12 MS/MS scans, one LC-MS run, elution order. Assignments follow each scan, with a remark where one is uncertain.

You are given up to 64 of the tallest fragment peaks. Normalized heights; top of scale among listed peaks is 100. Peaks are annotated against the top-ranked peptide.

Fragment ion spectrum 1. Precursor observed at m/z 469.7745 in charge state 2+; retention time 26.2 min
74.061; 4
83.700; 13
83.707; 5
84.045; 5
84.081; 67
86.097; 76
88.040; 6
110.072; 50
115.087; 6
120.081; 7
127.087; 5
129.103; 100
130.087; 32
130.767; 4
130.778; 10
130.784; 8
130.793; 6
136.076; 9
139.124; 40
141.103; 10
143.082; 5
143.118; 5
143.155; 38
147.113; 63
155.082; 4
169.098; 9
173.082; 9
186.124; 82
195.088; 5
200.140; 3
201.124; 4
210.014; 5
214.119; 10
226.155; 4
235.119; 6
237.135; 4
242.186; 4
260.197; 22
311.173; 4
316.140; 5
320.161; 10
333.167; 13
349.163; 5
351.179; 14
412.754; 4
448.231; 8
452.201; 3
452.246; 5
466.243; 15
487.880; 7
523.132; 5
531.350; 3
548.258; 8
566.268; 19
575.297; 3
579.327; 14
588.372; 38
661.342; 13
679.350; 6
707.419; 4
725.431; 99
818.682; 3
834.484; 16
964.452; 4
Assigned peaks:
147.113: y1 +K
260.197: y2 +L
531.350: y5 +GTI
588.372: y6 +G
725.431: y7 +H
412.754: y8^2+ +V
214.119: b2 +NV
351.179: b3 +H
566.268: b6 +GGT
679.350: b7 +I
129.103: y1-18
130.087: y1-17
242.186: y2-18
707.419: y7-18
333.167: b3-18
548.258: b6-18
661.342: b7-18
186.124: a2
195.088: internal HG
237.135: internal VH
74.061: imm(T)
84.081: imm(K-17)
86.097: imm(L/I)
110.072: imm(H)
Candidate peptides:
1. NVHGGTILK (near certain, 99%)

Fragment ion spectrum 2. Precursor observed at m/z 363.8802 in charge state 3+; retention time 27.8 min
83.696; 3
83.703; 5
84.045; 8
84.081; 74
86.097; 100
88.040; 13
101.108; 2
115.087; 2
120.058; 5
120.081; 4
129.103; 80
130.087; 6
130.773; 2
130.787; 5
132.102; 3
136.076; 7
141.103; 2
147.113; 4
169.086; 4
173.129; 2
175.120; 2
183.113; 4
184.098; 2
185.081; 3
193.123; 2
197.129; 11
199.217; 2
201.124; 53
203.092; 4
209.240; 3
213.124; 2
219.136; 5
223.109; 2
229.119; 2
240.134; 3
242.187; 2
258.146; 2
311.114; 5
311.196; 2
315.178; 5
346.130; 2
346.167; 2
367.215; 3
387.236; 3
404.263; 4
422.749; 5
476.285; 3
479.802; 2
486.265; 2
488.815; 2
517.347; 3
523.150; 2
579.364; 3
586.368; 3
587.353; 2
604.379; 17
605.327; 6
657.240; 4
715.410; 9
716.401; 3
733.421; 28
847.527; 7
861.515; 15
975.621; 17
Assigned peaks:
147.113: y1 +K
404.263: y3 +RT
517.347: y4 +L
604.379: y5 +S
733.421: y6 +E
367.215: y6^2+
861.515: y7 +K
229.119: b2 +DL
129.103: y1-18
130.087: y1-17
387.236: y3-17
586.368: y5-18
587.353: y5-17
715.410: y6-18
716.401: y6-17
422.749: y7-17^2+
88.040: a1
201.124: a2
240.134: internal KE-18
242.187: internal LK
258.146: internal KE
486.265: internal ESLR
84.045: imm(E-18)
84.081: imm(K-17)
86.097: imm(L/I)
101.108: imm(K)
Candidate peptides:
1. DLKESLRTK (near certain, 99%)

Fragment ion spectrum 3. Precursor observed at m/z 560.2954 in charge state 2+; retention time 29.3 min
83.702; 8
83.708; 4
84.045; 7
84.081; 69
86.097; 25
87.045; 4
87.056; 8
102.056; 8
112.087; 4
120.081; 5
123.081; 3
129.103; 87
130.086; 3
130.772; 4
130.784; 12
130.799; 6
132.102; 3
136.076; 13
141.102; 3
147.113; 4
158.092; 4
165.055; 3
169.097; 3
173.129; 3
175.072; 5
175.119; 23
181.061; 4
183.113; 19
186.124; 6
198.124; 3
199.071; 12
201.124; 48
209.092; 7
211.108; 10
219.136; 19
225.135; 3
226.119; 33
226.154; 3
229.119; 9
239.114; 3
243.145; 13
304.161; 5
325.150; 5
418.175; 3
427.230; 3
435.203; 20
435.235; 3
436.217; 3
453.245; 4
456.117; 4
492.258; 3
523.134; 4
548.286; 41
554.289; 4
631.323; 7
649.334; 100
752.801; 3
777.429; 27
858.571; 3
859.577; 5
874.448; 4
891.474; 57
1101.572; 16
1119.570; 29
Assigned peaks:
175.119: y1 +R
304.161: y2 +E
435.203: y3 +M
548.286: y4 +L
649.334: y5 +T
777.429: y6 +K
891.474: y7 +N
229.119: b2 +EV
158.092: y1-17
418.175: y3-17
631.323: y5-18
874.448: y7-17
211.108: b2-18
325.150: b3-18
453.245: b4-18
554.289: b5-18
102.056: a1
201.124: a2
243.145: internal NK
84.045: imm(E-18)
84.081: imm(K-17)
86.097: imm(L/I)
87.056: imm(N)
112.087: imm(R-17)
Candidate peptides:
1. EVNKTLMER (near certain, 99%)

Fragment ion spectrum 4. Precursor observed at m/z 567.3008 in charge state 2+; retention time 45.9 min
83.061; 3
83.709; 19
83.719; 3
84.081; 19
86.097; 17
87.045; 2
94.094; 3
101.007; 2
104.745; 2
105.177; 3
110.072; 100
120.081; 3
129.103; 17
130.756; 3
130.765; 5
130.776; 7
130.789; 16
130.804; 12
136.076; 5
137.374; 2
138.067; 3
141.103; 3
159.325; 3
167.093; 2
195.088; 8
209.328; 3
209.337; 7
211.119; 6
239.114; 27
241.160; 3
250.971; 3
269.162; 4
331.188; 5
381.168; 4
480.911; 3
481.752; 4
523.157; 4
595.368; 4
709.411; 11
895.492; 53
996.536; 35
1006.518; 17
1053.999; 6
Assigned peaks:
269.162: y2 +HL
595.368: y5 +GIR
709.411: y6 +N
895.492: y7 +W
996.536: y8 +T
239.114: b2 +HT
211.119: a2
86.097: imm(L/I)
110.072: imm(H)
Candidate peptides:
1. HTWNGIRHL (near certain, 99%)

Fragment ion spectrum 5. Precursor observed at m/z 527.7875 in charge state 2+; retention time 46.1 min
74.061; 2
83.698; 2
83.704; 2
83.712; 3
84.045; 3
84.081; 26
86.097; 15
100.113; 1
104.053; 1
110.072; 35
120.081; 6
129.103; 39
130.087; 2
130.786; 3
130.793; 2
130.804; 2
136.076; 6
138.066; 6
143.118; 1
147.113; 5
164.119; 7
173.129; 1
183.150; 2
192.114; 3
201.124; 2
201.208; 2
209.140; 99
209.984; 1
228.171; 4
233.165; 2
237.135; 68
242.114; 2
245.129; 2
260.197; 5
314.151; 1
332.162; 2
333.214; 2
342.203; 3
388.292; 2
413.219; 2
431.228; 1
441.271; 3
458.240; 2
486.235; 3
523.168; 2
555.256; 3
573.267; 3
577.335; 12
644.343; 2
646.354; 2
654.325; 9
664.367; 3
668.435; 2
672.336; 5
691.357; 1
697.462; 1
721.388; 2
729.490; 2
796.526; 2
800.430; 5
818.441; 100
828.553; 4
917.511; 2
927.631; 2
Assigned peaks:
147.113: y1 +K
333.214: y3 +SV
577.335: y5 +PF
664.367: y6 +S
721.388: y7 +G
818.441: y8 +P
917.511: y9 +V
237.135: b2 +HV
129.103: y1-18
130.087: y1-17
646.354: y6-18
800.430: y8-18
209.140: a2
242.114: internal PGS
245.129: internal PF
314.151: internal SPF-18
332.162: internal SPF
431.228: internal PFSV
486.235: internal PGSPF
573.267: internal PGSPFS
84.081: imm(K-17)
110.072: imm(H)
120.081: imm(F)
Candidate peptides:
1. HVPGSPFSVK (near certain, 99%)
Likely also present: KVVEIVKKL (2+, m/z 528.36): b2 228.171, y2 260.197, y3 388.292, b6 668.435, y6 729.490, b7 796.526, y7 828.553, y8 927.631

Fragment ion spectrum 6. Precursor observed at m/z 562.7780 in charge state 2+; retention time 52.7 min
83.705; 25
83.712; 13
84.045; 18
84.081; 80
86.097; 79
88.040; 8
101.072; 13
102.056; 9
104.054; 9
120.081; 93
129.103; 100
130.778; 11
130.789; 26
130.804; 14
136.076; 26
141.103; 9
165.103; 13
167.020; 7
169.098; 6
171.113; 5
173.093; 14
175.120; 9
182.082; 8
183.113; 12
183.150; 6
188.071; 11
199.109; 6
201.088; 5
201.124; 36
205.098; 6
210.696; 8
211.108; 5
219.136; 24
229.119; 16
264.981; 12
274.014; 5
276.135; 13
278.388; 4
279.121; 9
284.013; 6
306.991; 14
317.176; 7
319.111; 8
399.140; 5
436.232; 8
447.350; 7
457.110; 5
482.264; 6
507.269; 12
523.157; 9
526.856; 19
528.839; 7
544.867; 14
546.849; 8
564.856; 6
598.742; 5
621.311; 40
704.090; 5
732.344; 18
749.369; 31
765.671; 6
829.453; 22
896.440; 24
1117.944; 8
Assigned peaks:
175.120: y1 +R
436.232: y3 +NF
507.269: y4 +A
621.311: y5 +N
749.369: y6 +Q
896.440: y7 +F
229.119: b2 +EV
732.344: y6-17
211.108: b2-18
102.056: a1
201.124: a2
84.045: imm(E-18)
101.072: imm(Q)
120.081: imm(F)
Candidate peptides:
1. EVFQNANFR (near certain, 99%)

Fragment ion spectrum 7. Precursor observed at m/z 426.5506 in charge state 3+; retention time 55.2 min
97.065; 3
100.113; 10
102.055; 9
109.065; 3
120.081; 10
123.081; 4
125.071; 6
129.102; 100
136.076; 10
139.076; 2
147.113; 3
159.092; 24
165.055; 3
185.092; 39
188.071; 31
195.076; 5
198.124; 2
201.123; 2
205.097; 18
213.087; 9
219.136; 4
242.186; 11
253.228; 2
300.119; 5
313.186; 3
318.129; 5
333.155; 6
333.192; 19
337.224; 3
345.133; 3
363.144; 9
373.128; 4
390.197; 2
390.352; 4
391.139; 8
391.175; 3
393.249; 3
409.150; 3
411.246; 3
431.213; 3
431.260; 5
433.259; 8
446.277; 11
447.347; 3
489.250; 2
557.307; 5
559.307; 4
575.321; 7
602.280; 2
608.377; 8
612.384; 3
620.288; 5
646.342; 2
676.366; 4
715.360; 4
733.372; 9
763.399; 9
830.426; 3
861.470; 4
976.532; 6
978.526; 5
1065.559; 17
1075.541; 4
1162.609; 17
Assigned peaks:
205.097: y1 +W
333.192: y2 +K
446.277: y3 +I
575.321: y4 +E
676.366: y5 +T
763.399: y6 +S
978.526: y8 +SK
1065.559: y9 +S
1162.609: y10 +P
213.087: b2 +DP
300.119: b3 +S
602.280: b6 +SKS
557.307: y4-18
195.076: b2-18
185.092: a2
318.129: internal STE
390.197: internal SSKS
431.213: internal STEI
102.055: imm(E)
159.092: imm(W)
Candidate peptides:
1. DPSSKSTEIKW (near certain, 99%)

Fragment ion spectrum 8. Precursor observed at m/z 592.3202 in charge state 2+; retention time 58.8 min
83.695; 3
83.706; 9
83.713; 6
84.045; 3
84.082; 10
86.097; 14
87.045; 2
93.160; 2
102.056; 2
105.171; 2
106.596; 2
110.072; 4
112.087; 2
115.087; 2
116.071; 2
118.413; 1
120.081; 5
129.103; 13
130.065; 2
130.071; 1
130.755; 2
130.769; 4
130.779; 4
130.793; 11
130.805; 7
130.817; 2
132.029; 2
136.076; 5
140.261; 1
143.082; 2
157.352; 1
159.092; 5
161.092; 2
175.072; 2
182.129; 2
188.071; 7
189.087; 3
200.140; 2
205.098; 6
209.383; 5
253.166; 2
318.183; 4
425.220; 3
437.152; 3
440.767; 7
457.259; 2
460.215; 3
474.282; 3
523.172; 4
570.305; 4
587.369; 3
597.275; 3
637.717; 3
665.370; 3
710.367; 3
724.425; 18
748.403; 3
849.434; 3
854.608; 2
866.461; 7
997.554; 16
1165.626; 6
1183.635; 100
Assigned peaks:
205.098: y1 +W
318.183: y2 +I
474.282: y3 +R
587.369: y4 +I
724.425: y5 +H
440.767: y6^2+ +R
189.087: b2 +TS
460.215: b4 +DR
597.275: b5 +H
710.367: b6 +I
866.461: b7 +R
457.259: y3-17
849.434: b7-17
425.220: b7-17^2+
161.092: a2
1183.635: prec
86.097: imm(L/I)
110.072: imm(H)
112.087: imm(R-17)
159.092: imm(W)
Candidate peptides:
1. TSDRHIRIW (likely, 70%)
2. STDRHIRLW (long shot, 25%)
More than one sequence is compatible with the scan.

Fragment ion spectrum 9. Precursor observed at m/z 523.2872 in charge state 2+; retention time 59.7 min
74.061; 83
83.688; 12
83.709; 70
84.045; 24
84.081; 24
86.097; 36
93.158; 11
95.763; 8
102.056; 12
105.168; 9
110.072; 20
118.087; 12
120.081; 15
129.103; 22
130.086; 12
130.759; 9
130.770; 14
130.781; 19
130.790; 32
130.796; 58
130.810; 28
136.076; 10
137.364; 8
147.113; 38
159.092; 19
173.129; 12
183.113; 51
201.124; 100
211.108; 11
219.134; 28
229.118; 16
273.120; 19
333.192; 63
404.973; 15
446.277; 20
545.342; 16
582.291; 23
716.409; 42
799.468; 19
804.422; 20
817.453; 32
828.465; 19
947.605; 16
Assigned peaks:
147.113: y1 +K
333.192: y2 +W
446.277: y3 +I
545.342: y4 +V
716.409: y6 +GN
817.453: y7 +T
229.118: b2 +EV
129.103: y1-18
130.086: y1-17
211.108: b2-18
582.291: b6-18
102.056: a1
201.124: a2
273.120: internal TGN
74.061: imm(T)
84.045: imm(E-18)
84.081: imm(K-17)
86.097: imm(L/I)
159.092: imm(W)
Candidate peptides:
1. EVTGNVIWK (near certain, 99%)

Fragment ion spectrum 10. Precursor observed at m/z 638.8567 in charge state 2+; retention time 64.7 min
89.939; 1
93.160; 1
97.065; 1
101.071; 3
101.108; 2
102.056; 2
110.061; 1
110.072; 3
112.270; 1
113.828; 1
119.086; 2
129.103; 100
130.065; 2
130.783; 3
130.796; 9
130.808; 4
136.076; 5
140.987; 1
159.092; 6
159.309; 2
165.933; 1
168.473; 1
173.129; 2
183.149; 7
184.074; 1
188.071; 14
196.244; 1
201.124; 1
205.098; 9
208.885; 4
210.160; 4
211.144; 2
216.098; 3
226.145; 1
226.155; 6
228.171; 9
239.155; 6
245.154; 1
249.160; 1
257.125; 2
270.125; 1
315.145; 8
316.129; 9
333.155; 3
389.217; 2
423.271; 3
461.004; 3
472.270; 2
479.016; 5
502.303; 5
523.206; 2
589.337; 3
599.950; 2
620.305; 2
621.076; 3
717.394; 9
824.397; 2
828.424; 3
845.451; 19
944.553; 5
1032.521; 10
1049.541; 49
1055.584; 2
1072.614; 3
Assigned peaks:
205.098: y1 +W
333.155: y2 +Q
824.397: y6
1049.541: y8 +PK
228.171: b2 +KV
944.553: b8
1072.614: b9 +Q
315.145: y2-18
316.129: y2-17
1032.521: y8-17
210.160: b2-18
211.144: b2-17
1055.584: b9-17
101.108: a1
389.217: internal PKY
502.303: internal PKYL
589.337: internal PKYLS
717.394: internal PKYLSQ
101.071: imm(Q)
136.076: imm(Y)
159.092: imm(W)
Candidate peptides:
1. KVPKYLSQQW (very likely, 90%)

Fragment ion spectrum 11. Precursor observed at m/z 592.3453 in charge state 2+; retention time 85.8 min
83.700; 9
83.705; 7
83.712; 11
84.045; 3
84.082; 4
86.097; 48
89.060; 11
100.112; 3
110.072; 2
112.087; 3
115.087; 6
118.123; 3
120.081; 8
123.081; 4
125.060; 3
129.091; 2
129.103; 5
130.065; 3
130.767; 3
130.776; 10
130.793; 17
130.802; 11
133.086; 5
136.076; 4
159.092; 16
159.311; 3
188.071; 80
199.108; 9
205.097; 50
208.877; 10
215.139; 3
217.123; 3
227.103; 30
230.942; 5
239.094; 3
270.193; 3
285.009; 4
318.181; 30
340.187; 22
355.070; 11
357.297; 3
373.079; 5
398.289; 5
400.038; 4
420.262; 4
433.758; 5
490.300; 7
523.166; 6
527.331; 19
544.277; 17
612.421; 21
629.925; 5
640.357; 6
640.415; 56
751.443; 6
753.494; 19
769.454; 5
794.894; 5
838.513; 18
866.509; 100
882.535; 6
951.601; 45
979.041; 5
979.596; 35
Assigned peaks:
205.097: y1 +W
318.181: y2 +L
544.277: y4 +PE
270.193: b2 +RI
398.289: b3 +K
527.331: b4 +E
640.415: b5 +L
866.509: b7 +PE
433.758: b7^2+
979.596: b8 +L
490.300: b8^2+
612.421: a5
838.513: a7
951.601: a8
199.108: internal PE-28
227.103: internal PE
340.187: internal ELP
84.045: imm(E-18)
84.082: imm(K-17)
86.097: imm(L/I)
112.087: imm(R-17)
159.092: imm(W)
Candidate peptides:
1. RIKELPELW (near certain, 99%)

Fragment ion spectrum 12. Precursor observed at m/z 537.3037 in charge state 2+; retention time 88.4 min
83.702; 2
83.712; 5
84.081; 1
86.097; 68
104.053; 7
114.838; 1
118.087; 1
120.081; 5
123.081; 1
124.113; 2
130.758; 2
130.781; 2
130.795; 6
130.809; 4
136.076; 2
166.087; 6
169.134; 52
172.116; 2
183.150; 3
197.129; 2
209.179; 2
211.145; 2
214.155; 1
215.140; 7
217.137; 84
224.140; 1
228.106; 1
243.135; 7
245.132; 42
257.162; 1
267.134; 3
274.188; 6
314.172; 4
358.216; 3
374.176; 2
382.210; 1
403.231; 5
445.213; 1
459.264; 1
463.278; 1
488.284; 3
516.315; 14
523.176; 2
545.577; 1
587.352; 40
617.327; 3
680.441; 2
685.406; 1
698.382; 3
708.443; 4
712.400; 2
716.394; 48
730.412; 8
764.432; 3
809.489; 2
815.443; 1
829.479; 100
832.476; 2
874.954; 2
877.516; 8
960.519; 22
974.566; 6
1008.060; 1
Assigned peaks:
118.087: y1 +V
274.188: y2 +R
403.231: y3 +E
516.315: y4 +L
587.352: y5 +A
716.394: y6 +E
829.479: y7 +L
960.519: y8 +M
245.132: b2 +IM
358.216: b3 +L
257.162: y2-17
698.382: y6-18
217.137: a2
215.140: internal LE-28
243.135: internal LE
314.172: internal LEA
374.176: internal MLE
445.213: internal MLEA
86.097: imm(L/I)
104.053: imm(M)
Candidate peptides:
1. IMLEALERV (near certain, 99%)

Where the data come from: The material is from Homo sapiens. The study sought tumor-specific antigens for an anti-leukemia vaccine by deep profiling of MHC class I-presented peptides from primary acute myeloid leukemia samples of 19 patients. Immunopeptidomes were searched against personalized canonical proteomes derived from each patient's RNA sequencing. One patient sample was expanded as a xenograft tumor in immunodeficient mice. Conditions of this sample: material: leukemic blasts; clinical group: acute myeloid leukemia; extract: MHC class I peptides. The peptides went into the measurement without being digested by a protease. Spectrometer: Q Exactive HF.